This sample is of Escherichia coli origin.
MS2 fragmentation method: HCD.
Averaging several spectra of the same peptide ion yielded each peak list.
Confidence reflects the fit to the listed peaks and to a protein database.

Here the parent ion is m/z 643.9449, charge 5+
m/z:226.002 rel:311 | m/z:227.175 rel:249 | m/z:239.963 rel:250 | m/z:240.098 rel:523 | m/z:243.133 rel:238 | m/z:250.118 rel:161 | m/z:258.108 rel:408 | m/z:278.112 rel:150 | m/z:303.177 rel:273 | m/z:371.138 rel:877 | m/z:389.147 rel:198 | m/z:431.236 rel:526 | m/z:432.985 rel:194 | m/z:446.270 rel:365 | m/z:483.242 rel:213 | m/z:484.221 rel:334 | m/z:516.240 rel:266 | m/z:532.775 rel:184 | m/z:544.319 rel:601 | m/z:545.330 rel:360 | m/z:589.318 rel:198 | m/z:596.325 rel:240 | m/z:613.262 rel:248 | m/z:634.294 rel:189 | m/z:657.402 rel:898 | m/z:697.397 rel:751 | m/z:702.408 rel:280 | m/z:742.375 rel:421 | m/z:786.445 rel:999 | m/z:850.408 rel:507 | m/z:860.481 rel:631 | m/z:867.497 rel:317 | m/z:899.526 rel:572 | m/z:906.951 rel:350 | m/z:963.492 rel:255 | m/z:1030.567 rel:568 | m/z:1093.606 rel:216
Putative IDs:
#1 IIEHLRDSGLGVLITDHNVRETLAVC(cam)ER [90%]
Mods: carbamidomethylation on C26
Calculated monoisotopic mass: 3214.6881 Da
Bonds covered: 7 of 27
Residues the ladder does not order: E3-G11, T15-D16, H17-L23, A24-R28
Annotation:
m/z:226.002 rel:311 assignment:? | m/z:227.175 rel:249 assignment:b_2+ | m/z:239.963 rel:250 assignment:? | m/z:240.098 rel:523 assignment:? | m/z:243.133 rel:238 assignment:? | m/z:250.118 rel:161 assignment:? | m/z:258.108 rel:408 assignment:? | m/z:278.112 rel:150 assignment:? | m/z:303.177 rel:273 assignment:? | m/z:371.138 rel:877 assignment:int(VC(cam)E-H2O) | m/z:389.147 rel:198 assignment:int(VC(cam)E) | m/z:431.236 rel:526 assignment:? | m/z:432.985 rel:194 assignment:? | m/z:446.270 rel:365 assignment:? | m/z:483.242 rel:213 assignment:? | m/z:484.221 rel:334 assignment:? | m/z:516.240 rel:266 assignment:? | m/z:532.775 rel:184 assignment:? | m/z:544.319 rel:601 assignment:? | m/z:545.330 rel:360 assignment:? | m/z:589.318 rel:198 assignment:? | m/z:596.325 rel:240 assignment:b_11++ | m/z:613.262 rel:248 assignment:? | m/z:634.294 rel:189 assignment:y_5+ | m/z:657.402 rel:898 assignment:? | m/z:697.397 rel:751 assignment:? | m/z:702.408 rel:280 assignment:? | m/z:742.375 rel:421 assignment:y_12++ | m/z:786.445 rel:999 assignment:? | m/z:850.408 rel:507 assignment:y_14++ | m/z:860.481 rel:631 assignment:? | m/z:867.497 rel:317 assignment:? | m/z:899.526 rel:572 assignment:? | m/z:906.951 rel:350 assignment:y_15++ | m/z:963.492 rel:255 assignment:y_16++ | m/z:1030.567 rel:568 assignment:? | m/z:1093.606 rel:216 assignment:?